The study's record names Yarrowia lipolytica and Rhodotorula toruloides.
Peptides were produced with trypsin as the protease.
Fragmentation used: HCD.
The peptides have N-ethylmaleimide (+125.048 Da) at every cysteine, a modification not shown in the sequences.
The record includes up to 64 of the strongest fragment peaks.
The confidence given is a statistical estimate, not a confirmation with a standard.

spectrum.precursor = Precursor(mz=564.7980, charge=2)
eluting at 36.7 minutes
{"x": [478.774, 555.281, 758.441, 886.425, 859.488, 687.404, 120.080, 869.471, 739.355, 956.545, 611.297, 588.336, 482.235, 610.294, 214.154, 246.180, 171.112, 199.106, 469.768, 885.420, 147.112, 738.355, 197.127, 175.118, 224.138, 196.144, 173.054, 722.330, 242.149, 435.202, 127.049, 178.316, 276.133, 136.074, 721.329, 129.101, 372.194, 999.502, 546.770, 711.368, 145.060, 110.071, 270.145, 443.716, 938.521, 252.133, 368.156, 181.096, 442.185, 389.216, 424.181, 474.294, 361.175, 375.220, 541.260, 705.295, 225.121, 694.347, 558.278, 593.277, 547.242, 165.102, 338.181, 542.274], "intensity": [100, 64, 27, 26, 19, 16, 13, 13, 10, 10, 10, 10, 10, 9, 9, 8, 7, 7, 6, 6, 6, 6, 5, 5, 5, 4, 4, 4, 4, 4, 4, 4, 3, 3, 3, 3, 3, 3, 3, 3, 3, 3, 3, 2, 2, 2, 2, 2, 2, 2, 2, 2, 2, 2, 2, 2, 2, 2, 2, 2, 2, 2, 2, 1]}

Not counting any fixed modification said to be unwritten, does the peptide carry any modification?
No modifications to list.

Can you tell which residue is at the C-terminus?
Lysine [K].

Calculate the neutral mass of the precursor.
Mass (neutral) 1127.581 Da, computed as (m/z − 1.00728) × 2.

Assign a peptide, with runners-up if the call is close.
GDPTAVNVEVK
Estimated probability: 0.99

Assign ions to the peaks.
129.101 is y1-H2O, 145.060 is a2, 147.112 is y1, 171.112 is internal AV, 173.054 is b2, 181.096 is internal PT-H2O, 199.106 is internal PT, 246.180 is y2, 252.133 is internal PTA-H2O, 270.145 is internal PTA, 375.220 is y3, 424.181 is b5-H2O, 442.185 is b5, 469.768 is y9-H2O 2+, 474.294 is y4, 478.774 is y9 2+, 541.260 is b6, 588.336 is y5, 687.404 is y6, 758.441 is y7, 859.488 is y8, 938.521 is y9-H2O, 956.545 is y9

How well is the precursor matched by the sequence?
The error is -0.7 ppm, given a calculated m/z of 564.7984.

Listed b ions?
b2, b5 and b6.

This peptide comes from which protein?
RHTO0S09e05446g1_1 (RHTO0S_09e05446g, A0A061B9H5, Rhodotorula toruloides), residues 38 to 48 (shared; other genes: 1).

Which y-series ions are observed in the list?
y1, y2, y3, y4, y5, y6, y7, y8 and y9.